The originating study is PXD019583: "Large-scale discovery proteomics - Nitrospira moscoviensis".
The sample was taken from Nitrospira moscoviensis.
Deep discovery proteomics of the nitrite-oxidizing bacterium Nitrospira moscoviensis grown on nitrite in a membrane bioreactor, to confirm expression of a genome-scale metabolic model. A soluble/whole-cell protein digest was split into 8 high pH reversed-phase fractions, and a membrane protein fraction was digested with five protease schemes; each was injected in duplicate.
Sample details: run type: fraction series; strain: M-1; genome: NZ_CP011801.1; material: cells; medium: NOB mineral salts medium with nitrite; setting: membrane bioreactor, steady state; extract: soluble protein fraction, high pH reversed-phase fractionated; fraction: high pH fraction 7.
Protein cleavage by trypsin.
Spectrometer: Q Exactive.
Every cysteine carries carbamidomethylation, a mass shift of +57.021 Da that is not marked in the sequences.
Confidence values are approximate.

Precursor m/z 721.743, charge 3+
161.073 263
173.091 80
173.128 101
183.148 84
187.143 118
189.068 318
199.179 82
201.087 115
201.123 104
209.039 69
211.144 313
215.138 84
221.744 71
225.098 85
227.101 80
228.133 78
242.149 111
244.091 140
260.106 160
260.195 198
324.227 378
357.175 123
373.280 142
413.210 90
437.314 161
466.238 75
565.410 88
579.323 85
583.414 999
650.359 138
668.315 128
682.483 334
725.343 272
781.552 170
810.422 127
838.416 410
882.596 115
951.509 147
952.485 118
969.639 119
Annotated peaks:
* 260.195 = y2
* 373.280 = y3
* 187.143 = y3++
* 583.414 = y5
* 682.483 = y6
* 781.552 = y7
* 882.596 = y8
* 969.639 = y9
* 189.068 = b2
* 260.106 = b3
* 668.315 = b7
* 725.343 = b8
* 838.416 = b9
* 951.509 = b10
* 161.073 = a2
* 810.422 = a9
* 173.128 = internal TV-CO
* 183.148 = internal PL-CO
* 201.123 = internal TV
* 211.144 = internal PL
* 225.098 = internal SH
* 242.149 = internal LQ
* 244.091 = internal QD
* 324.227 = internal PLL
* 357.175 = internal LQD
* 437.314 = internal PLLL
Peptide candidates: {"GMAASHLGILQDSTVVPLLLK": 0.99}
Modifications: none | Elemental formula: C97H167N25O28S | Calculated mass: 2162.2133 Da | Bond coverage: 13 of 20 | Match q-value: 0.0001 | Organism: Nitrospira moscoviensis | Measured neutral mass: 2162.207 Da | Order not fixed by the main ion series: G1-M2, A4-L7, Q11-D12, P17-L18, L20-K21